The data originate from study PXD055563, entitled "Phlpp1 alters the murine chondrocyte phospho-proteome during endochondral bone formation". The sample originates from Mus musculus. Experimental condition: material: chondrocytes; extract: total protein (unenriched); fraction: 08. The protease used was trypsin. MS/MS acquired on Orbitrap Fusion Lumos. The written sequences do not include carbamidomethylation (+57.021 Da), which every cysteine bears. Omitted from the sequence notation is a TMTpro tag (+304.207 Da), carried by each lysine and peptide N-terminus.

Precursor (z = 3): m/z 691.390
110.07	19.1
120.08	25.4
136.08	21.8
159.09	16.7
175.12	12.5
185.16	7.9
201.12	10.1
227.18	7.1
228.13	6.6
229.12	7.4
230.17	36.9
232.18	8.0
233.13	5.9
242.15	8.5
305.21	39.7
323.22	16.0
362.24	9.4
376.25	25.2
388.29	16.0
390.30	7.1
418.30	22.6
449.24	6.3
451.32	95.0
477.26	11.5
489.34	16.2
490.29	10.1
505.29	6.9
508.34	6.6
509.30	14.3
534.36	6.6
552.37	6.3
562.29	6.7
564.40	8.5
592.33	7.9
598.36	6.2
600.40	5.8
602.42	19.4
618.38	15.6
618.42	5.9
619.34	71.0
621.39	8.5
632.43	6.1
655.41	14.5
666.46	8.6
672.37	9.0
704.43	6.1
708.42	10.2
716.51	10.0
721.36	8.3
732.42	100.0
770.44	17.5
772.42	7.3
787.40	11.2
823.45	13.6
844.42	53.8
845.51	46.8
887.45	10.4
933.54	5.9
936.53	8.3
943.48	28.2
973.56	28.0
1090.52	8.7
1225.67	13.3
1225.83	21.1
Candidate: ANELLQVIDSSM[Oxidation]K
ID confidence: 99%
Modified residues: oxidation on M12; Calculated monoisotopic mass: 2071.1480 Da; Intensity explained: 44%; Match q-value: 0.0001; Protein: Anaphase-promoting complex subunit 4 (Anapc4, Q91W96); Species: Mus musculus; Measured neutral mass: 2071.148 Da
Labelled peaks:
305.21 → intact tag
376.25 → b1
451.32 → y1
490.29 → b2
534.36 → y2-CH4SO
598.36 → y2
619.34 → b3
621.39 → y3-CH4SO
704.43 → a4
708.42 → y4-CH4SO
732.42 → b4
772.42 → y4
823.45 → y5-CH4SO
845.51 → b5
887.45 → y5
936.53 → y6-CH4SO
973.56 → b6